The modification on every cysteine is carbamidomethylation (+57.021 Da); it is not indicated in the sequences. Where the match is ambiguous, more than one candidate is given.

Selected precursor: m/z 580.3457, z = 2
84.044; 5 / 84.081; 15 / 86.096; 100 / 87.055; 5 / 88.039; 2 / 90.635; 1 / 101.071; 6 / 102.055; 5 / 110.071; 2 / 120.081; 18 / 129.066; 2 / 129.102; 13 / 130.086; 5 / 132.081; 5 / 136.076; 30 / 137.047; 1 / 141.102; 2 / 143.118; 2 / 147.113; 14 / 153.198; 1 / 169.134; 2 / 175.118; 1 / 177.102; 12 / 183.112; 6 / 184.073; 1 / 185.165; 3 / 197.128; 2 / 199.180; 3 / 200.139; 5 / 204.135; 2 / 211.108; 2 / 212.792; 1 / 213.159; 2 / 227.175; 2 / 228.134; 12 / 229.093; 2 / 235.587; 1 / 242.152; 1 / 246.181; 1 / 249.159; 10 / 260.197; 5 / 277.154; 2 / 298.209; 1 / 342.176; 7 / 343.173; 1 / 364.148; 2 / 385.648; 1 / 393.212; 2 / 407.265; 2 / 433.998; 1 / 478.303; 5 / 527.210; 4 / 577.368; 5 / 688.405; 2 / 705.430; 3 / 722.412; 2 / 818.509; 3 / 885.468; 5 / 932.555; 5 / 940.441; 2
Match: INNLQVAFLK
Probability: 35%
Competing matches: INNLQVAFIK (confidence 30%); INNIQVAFLK (confidence 30%)
The I/L forms fit the peaks equally well.
Observed mass: 1158.677 Da
Interpreted peaks for the leading candidate: 147.113 (y1) | 260.197 (y2) | 407.265 (y3) | 478.303 (y4) | 577.368 (y5) | 705.430 (y6) | 818.509 (y7) | 932.555 (y8) | 228.134 (b2) | 342.176 (b3) | 129.102 (y1-H2O) | 130.086 (y1-NH3) | 688.405 (y6-NH3) | 211.108 (b2-NH3) | 200.139 (a2) | 229.093 (int NN) | 242.152 (int LQ) | 84.044 (immonium Q-NH3) | 84.081 (immonium K-NH3) | 86.096 (immonium L/I) | 87.055 (immonium N) | 101.071 (immonium Q) | 120.081 (immonium F)

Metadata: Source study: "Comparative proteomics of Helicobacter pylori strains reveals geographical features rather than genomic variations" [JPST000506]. The sample: organism: Helicobacter pylori. enzyme=trypsin.